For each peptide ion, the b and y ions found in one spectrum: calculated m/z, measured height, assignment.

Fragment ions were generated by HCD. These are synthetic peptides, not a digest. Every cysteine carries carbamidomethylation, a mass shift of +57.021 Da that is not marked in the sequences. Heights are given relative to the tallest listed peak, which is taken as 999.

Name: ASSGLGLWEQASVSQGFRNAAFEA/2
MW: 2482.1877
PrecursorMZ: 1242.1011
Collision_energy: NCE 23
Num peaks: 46
159.076 10 b2+
219.098 37 y2+
303.130 35 b4+
366.166 73 y3+
416.214 92 b5+
437.203 39 y4+
473.235 106 b6+
508.240 22 y5+
586.320 268 b7+
622.283 33 y6+
772.399 225 b8+
778.384 233 y7+
901.441 229 b9+
925.453 89 y8+
931.463 33 b18++
949.445 38 y17++
982.474 411 y9+
988.485 34 b19++
1005.987 27 y18++
1024.003 150 b20++
1029.500 169 b10+
1034.498 22 y19++
1059.522 176 b21++
1091.040 29 y20++
1100.537 281 b11+
1110.533 203 y10+
1119.551 134 y21++
1133.056 104 b22++
1163.067 48 y22++
1187.569 75 b12+
1197.565 999 y11+
1197.577 999 b23++
1206.583 18 y23++
1286.638 130 b13+
1296.633 188 y12+
1373.670 39 b14+
1383.665 431 y13+
1454.702 272 y14+
1501.728 40 b15+
1558.750 14 b16+
1582.761 237 y15+
1705.818 20 b17+
1711.803 232 y16+
1861.919 27 b18+
1897.883 172 y17+
1975.962 13 b19+

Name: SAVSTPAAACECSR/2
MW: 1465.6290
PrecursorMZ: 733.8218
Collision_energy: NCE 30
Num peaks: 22
159.076 95 b2+
175.119 7 y1+
258.145 154 b3+
262.151 9 y2+
345.177 30 b4+
422.182 16 y3+
427.168 3 y7++
446.225 23 b5+
511.213 274 y9++
551.224 18 y4+
561.737 53 y10++
605.253 3 y11++
654.787 5 y12++
685.352 3 b8+
711.255 67 y5+
782.292 115 y6+
853.329 108 y7+
924.366 63 y8+
1021.419 999 y9+
1122.467 90 y10+
1209.499 163 y11+
1308.567 10 y12+

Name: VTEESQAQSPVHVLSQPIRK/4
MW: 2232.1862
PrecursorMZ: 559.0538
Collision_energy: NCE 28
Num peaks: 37
147.113 40 y1+
201.123 556 b2+
257.179 84 y4++
303.214 20 y2+
330.166 52 b3+
364.724 24 y6++
416.298 12 y3+
421.266 24 y7++
425.263 100 y11+++
454.273 86 y12+++
459.209 106 b4+
470.801 14 y8++
496.960 51 y13+++
513.351 348 y4+
520.639 148 y14+++
539.330 155 y9++
546.241 47 b5+
588.864 29 y10++
592.336 221 y16+++
635.350 96 y17+++
637.391 614 y11++
641.409 39 y5+
674.299 98 b6+
678.364 160 y18+++
680.907 999 y12++
696.841 25 b13++
712.047 222 y19+++
728.441 125 y6+
744.936 473 y13++
780.454 793 y14++
841.525 82 y7+
844.484 82 y15++
873.395 20 b8+
888.000 270 y16++
940.594 42 y8+
952.521 98 y17++
1077.653 18 y9+

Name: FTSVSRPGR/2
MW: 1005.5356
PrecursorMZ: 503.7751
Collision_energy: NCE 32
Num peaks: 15
175.119 999 y1+
249.123 614 b2+
286.667 85 y5++
329.193 862 y3+
336.155 113 b3+
336.201 120 y6++
379.717 420 y7++
430.241 972 y8++
435.224 95 b4+
572.326 335 y5+
671.395 101 y6+
678.357 469 b6+
758.427 655 y7+
832.431 212 b8+
859.474 254 y8+